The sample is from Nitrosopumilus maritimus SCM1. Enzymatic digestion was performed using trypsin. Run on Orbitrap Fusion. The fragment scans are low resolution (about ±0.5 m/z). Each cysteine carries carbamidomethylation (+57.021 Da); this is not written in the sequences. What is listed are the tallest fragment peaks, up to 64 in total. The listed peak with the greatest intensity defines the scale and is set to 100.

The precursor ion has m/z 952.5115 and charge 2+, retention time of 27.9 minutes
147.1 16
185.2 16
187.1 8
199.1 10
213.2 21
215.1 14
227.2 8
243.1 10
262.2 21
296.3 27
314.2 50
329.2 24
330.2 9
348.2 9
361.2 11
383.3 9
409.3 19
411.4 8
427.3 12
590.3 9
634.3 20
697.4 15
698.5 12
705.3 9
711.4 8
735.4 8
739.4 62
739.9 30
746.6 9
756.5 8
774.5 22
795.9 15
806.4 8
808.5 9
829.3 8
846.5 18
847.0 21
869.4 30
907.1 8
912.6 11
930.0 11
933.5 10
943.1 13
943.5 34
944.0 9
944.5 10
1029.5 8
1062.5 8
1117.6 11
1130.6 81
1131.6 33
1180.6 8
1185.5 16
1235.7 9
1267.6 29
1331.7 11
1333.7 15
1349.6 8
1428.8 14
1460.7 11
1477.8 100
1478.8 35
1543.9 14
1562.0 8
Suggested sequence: IVTLPIHPNLSENDVDK
ID confidence: 99%
Also possible: none
Mods: none
Chemical formula: C84H138N22O28
Calculated mass: 1903.0051 Da
Error: +1.8 ppm
Share of listed intensity explained: 62%
Bond coverage: 11 of 16
Protein: Glutamine--scyllo-inositol transaminase (Nmar_0132, A9A1R1)
Location: 336-352
Stretches of unproven order: I1-V2, P5-I6, P8-L10, S11-E12
Peak annotations: y13 (1477.8), y10 (1130.6), y13^2+ (739.4), b3 (314.2), y13 M+1 (1478.8), precursor-18^2+ (943.5), y10 M+1 (1131.6), y11 (1267.6), b3-18 (296.3), b7 (774.5), b2 (213.2), y2 (262.2), y11^2+ (634.3), b4-18 (409.3), y15^2+ (846.5), a2 (185.2), y1 (147.1), y14^2+ (795.9), b13 (1428.8), b14 (1543.9), b4 (427.3), y13-17 (1460.7), y3 (361.2), a7 (746.6), y5 (590.3), b7-18 (756.5), y7 (806.4)